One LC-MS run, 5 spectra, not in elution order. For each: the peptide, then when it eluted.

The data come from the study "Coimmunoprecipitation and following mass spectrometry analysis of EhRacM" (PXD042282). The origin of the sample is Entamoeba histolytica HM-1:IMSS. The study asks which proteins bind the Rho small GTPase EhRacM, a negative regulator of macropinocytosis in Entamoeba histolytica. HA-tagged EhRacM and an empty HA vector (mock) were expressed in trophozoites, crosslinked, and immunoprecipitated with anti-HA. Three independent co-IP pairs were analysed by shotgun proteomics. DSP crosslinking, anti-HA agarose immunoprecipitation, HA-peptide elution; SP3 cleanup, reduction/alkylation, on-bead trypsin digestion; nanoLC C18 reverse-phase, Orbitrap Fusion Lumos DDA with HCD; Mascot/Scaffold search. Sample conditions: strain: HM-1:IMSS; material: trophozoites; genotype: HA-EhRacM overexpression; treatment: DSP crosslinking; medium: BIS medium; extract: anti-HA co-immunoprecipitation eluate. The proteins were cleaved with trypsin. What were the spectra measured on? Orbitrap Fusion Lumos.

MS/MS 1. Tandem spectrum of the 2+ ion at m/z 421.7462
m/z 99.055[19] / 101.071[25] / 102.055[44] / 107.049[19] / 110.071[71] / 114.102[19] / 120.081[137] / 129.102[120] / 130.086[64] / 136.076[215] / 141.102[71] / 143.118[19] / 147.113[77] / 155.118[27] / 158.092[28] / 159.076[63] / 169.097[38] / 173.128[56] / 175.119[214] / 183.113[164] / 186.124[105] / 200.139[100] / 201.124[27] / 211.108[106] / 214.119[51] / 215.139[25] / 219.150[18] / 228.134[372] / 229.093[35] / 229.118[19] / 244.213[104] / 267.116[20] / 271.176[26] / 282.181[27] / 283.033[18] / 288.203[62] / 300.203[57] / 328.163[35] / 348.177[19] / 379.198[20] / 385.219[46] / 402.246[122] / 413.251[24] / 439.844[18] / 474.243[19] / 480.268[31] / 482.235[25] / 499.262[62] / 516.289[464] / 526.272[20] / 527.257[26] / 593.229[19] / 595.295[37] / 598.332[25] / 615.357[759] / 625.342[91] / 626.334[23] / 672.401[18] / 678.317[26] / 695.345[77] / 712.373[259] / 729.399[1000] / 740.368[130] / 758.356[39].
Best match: INVNNIR (prob. 99%)
Annotation:
m/z 99.055[19] = none / 101.071[25] = none / 102.055[44] = none / 107.049[19] = none / 110.071[71] = none / 114.102[19] = none / 120.081[137] = none / 129.102[120] = none / 130.086[64] = none / 136.076[215] = none / 141.102[71] = none / 143.118[19] = none / 147.113[77] = none / 155.118[27] = none / 158.092[28] = y1-NH3+ / 159.076[63] = none / 169.097[38] = none / 173.128[56] = none / 175.119[214] = y1+ / 183.113[164] = none / 186.124[105] = NV-CO internal / 200.139[100] = a2+ / 201.124[27] = none / 211.108[106] = b2-NH3+ / 214.119[51] = NV internal / 215.139[25] = none / 219.150[18] = none / 228.134[372] = b2+ / 229.093[35] = NN internal / 229.118[19] = none / 244.213[104] = none / 267.116[20] = none / 271.176[26] = y2-NH3+ / 282.181[27] = none / 283.033[18] = none / 288.203[62] = y2+ / 300.203[57] = none / 328.163[35] = NVN internal / 348.177[19] = none / 379.198[20] = none / 385.219[46] = y3-NH3+ / 402.246[122] = y3+ / 413.251[24] = none / 439.844[18] = none / 474.243[19] = none / 480.268[31] = none / 482.235[25] = none / 499.262[62] = y4-NH3+ / 516.289[464] = y4+ / 526.272[20] = none / 527.257[26] = none / 593.229[19] = none / 595.295[37] = none / 598.332[25] = y5-NH3+ / 615.357[759] = y5+ / 625.342[91] = none / 626.334[23] = none / 672.401[18] = none / 678.317[26] = none / 695.345[77] = none / 712.373[259] = y6-NH3+ / 729.399[1000] = y6+ / 740.368[130] = none / 758.356[39] = none.
Eluted at 36.8 min

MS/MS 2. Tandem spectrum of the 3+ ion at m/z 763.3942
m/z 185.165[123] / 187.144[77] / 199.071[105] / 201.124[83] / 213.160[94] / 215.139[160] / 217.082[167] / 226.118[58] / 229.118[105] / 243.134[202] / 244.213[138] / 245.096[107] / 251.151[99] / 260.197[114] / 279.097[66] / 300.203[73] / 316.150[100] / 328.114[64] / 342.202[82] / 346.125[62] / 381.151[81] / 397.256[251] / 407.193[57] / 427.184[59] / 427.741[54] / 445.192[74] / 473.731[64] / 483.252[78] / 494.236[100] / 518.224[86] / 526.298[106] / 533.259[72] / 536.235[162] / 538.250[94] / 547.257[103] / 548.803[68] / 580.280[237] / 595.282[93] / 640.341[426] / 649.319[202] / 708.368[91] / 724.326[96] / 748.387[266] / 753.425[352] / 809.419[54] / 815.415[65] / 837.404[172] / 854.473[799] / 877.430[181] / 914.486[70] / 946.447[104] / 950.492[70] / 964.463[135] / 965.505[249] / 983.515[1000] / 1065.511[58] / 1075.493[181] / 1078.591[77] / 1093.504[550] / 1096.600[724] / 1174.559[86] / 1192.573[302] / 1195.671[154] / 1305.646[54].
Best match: YDKELVESEVLETINEHLK (prob. 99%)
Annotation:
m/z 185.165[123] = LV-CO internal / 187.144[77] = TI-CO internal / 199.071[105] = ES-H2O internal / 201.124[83] = VE-CO internal / 213.160[94] = LV internal / 215.139[160] = TI internal / 217.082[167] = ES internal / 226.118[58] = none / 229.118[105] = VE internal / 243.134[202] = EL internal / 244.213[138] = none / 245.096[107] = none / 251.151[99] = HL internal / 260.197[114] = y2+ / 279.097[66] = b2+ / 300.203[73] = none / 316.150[100] = VES internal / 328.114[64] = ESE-H2O internal / 342.202[82] = ELV internal / 346.125[62] = ESE internal / 381.151[81] = NEH internal / 397.256[251] = y3+ / 407.193[57] = b3+ / 427.184[59] = none / 427.741[54] = y7++ / 445.192[74] = VESE internal / 473.731[64] = b8-H2O++ / 483.252[78] = y8-H2O++ / 494.236[100] = INEH internal / 518.224[86] = b4-H2O+ / 526.298[106] = y4+ / 533.259[72] = none / 536.235[162] = b4+ / 538.250[94] = b9-H2O++ / 547.257[103] = b9++ / 548.803[68] = y9++ / 580.280[237] = none / 595.282[93] = none / 640.341[426] = y5+ / 649.319[202] = b5+ / 708.368[91] = none / 724.326[96] = none / 748.387[266] = b6+ / 753.425[352] = y6+ / 809.419[54] = none / 815.415[65] = none / 837.404[172] = none / 854.473[799] = y7+ / 877.430[181] = b7+ / 914.486[70] = none / 946.447[104] = none / 950.492[70] = none / 964.463[135] = b8+ / 965.505[249] = y8-H2O+ / 983.515[1000] = y8+ / 1065.511[58] = a9+ / 1075.493[181] = b9-H2O+ / 1078.591[77] = y9-H2O+ / 1093.504[550] = b9+ / 1096.600[724] = y9+ / 1174.559[86] = b10-H2O+ / 1192.573[302] = b10+ / 1195.671[154] = y10+ / 1305.646[54] = b11+.
Eluted at 77.1 min

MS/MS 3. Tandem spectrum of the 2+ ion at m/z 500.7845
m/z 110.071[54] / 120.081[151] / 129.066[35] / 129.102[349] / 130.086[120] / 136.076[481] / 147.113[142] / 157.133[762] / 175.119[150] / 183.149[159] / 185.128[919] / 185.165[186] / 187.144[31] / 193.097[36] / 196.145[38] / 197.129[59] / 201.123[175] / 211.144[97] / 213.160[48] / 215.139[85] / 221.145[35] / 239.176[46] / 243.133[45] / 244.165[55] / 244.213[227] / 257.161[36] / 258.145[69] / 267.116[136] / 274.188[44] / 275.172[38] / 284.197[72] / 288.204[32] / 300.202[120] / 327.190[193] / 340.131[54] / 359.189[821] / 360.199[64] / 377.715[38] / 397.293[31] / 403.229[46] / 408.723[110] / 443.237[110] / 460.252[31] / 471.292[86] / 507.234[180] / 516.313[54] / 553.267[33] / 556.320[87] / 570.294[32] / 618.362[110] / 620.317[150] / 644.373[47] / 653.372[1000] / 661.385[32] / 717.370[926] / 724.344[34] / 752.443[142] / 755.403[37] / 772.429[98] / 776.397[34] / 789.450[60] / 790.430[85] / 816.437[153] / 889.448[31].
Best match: AIVPLM[Oxidation]QGR (prob. 99%)
Annotation:
m/z 110.071[54] = none / 120.081[151] = none / 129.066[35] = none / 129.102[349] = none / 130.086[120] = none / 136.076[481] = none / 147.113[142] = none / 157.133[762] = a2+ / 175.119[150] = y1+ / 183.149[159] = PL-CO internal / 185.128[919] = b2+ / 185.165[186] = IV-CO internal / 187.144[31] = none / 193.097[36] = none / 196.145[38] = none / 197.129[59] = VP internal / 201.123[175] = none / 211.144[97] = PL internal / 213.160[48] = IV internal / 215.139[85] = none / 221.145[35] = none / 239.176[46] = none / 243.133[45] = none / 244.165[55] = none / 244.213[227] = none / 257.161[36] = none / 258.145[69] = none / 267.116[136] = none / 274.188[44] = none / 275.172[38] = none / 284.197[72] = b3+ / 288.204[32] = none / 300.202[120] = none / 327.190[193] = y6-CH4SO++ / 340.131[54] = none / 359.189[821] = y6++ / 360.199[64] = y3+ / 377.715[38] = none / 397.293[31] = none / 403.229[46] = none / 408.723[110] = y7++ / 443.237[110] = y4-CH4SO+ / 460.252[31] = none / 471.292[86] = none / 507.234[180] = y4+ / 516.313[54] = none / 553.267[33] = none / 556.320[87] = y5-CH4SO+ / 570.294[32] = none / 618.362[110] = none / 620.317[150] = y5+ / 644.373[47] = none / 653.372[1000] = y6-CH4SO+ / 661.385[32] = none / 717.370[926] = y6+ / 724.344[34] = none / 752.443[142] = y7-CH4SO+ / 755.403[37] = none / 772.429[98] = none / 776.397[34] = none / 789.450[60] = none / 790.430[85] = none / 816.437[153] = y7+ / 889.448[31] = none.
Eluted at 44.3 min

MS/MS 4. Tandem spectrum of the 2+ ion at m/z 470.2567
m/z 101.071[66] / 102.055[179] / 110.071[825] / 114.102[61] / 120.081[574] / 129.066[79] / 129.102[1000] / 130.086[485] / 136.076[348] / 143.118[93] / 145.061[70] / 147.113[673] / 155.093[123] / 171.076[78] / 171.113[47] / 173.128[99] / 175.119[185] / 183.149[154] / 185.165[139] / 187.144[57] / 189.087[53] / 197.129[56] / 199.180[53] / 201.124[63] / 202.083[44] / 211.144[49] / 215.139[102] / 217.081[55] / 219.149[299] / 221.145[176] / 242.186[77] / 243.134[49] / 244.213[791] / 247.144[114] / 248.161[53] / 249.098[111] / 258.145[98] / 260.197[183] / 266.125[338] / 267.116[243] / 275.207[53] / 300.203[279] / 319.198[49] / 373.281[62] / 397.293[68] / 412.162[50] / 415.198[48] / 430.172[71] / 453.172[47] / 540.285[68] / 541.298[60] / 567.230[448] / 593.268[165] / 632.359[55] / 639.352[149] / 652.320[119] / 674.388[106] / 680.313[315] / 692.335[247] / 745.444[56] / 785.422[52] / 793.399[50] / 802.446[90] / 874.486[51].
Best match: HQWDILK (prob. 99%)
Annotation:
m/z 101.071[66] = imm. Q / 102.055[179] = none / 110.071[825] = imm. H / 114.102[61] = none / 120.081[574] = none / 129.066[79] = none / 129.102[1000] = y1-H2O+ / 130.086[485] = y1-NH3+ / 136.076[348] = none / 143.118[93] = none / 145.061[70] = none / 147.113[673] = y1+ / 155.093[123] = none / 171.076[78] = none / 171.113[47] = none / 173.128[99] = none / 175.119[185] = none / 183.149[154] = none / 185.165[139] = none / 187.144[57] = none / 189.087[53] = none / 197.129[56] = none / 199.180[53] = none / 201.124[63] = none / 202.083[44] = none / 211.144[49] = none / 215.139[102] = none / 217.081[55] = none / 219.149[299] = none / 221.145[176] = none / 242.186[77] = y2-H2O+ / 243.134[49] = none / 244.213[791] = none / 247.144[114] = none / 248.161[53] = none / 249.098[111] = b2-NH3+ / 258.145[98] = none / 260.197[183] = y2+ / 266.125[338] = b2+ / 267.116[243] = none / 275.207[53] = none / 300.203[279] = none / 319.198[49] = none / 373.281[62] = y3+ / 397.293[68] = none / 412.162[50] = none / 415.198[48] = WDI internal / 430.172[71] = QWD internal / 453.172[47] = none / 540.285[68] = none / 541.298[60] = none / 567.230[448] = b4+ / 593.268[165] = none / 632.359[55] = none / 639.352[149] = none / 652.320[119] = a5+ / 674.388[106] = y5+ / 680.313[315] = b5+ / 692.335[247] = none / 745.444[56] = none / 785.422[52] = y6-NH3+ / 793.399[50] = b6+ / 802.446[90] = y6+ / 874.486[51] = none.
Eluted at 50.6 min

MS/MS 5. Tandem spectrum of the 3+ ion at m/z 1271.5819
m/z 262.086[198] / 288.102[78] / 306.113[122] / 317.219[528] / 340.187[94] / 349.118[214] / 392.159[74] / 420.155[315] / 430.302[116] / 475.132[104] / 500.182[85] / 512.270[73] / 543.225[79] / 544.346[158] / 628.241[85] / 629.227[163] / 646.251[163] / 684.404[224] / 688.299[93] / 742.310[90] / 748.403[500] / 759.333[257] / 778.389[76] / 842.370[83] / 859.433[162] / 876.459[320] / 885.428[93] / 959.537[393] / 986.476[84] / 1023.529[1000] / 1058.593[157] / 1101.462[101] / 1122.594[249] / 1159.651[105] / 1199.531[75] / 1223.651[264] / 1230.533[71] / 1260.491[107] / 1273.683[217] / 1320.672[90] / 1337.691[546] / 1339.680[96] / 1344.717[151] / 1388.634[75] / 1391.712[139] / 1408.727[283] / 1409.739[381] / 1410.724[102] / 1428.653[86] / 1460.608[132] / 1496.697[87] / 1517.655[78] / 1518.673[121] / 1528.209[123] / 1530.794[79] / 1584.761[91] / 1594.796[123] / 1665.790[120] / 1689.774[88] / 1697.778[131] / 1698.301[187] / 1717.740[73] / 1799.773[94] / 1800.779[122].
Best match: ASM[Oxidation]NPEITVGDKEEQVDDEDWANTVFQGM[Oxidation]NIGIK (prob. 99%)
Annotation:
m/z 262.086[198] = M[Oxidation]N internal / 288.102[78] = b3-H2O+ / 306.113[122] = b3+ / 317.219[528] = y3+ / 340.187[94] = PEI internal / 349.118[214] = SM[Oxidation]N internal / 392.159[74] = a4+ / 420.155[315] = b4+ / 430.302[116] = y4+ / 475.132[104] = DDED internal / 500.182[85] = b5-NH3+ / 512.270[73] = y9++ / 543.225[79] = none / 544.346[158] = y5+ / 628.241[85] = b6-H2O+ / 629.227[163] = b6-NH3+ / 646.251[163] = b6+ / 684.404[224] = y7-CH4SO+ / 688.299[93] = none / 742.310[90] = b7-NH3+ / 748.403[500] = y7+ / 759.333[257] = b7+ / 778.389[76] = none / 842.370[83] = b8-H2O+ / 859.433[162] = y8-NH3+ / 876.459[320] = y8+ / 885.428[93] = none / 959.537[393] = y9-CH4SO+ / 986.476[84] = none / 1023.529[1000] = y9+ / 1058.593[157] = none / 1101.462[101] = b20-NH3++ / 1122.594[249] = y10+ / 1159.651[105] = y11-CH4SO+ / 1199.531[75] = none / 1223.651[264] = y11+ / 1230.533[71] = none / 1260.491[107] = none / 1273.683[217] = y12-CH4SO+ / 1320.672[90] = y12-NH3+ / 1337.691[546] = y12+ / 1339.680[96] = none / 1344.717[151] = none / 1388.634[75] = b13+ / 1391.712[139] = y13-NH3+ / 1408.727[283] = y13+ / 1409.739[381] = y13+ isotope / 1410.724[102] = none / 1428.653[86] = none / 1460.608[132] = none / 1496.697[87] = none / 1517.655[78] = none / 1518.673[121] = none / 1528.209[123] = none / 1530.794[79] = none / 1584.761[91] = none / 1594.796[123] = y14+ / 1665.790[120] = none / 1689.774[88] = none / 1697.778[131] = none / 1698.301[187] = none / 1717.740[73] = none / 1799.773[94] = none / 1800.779[122] = none.
Eluted at 73.7 min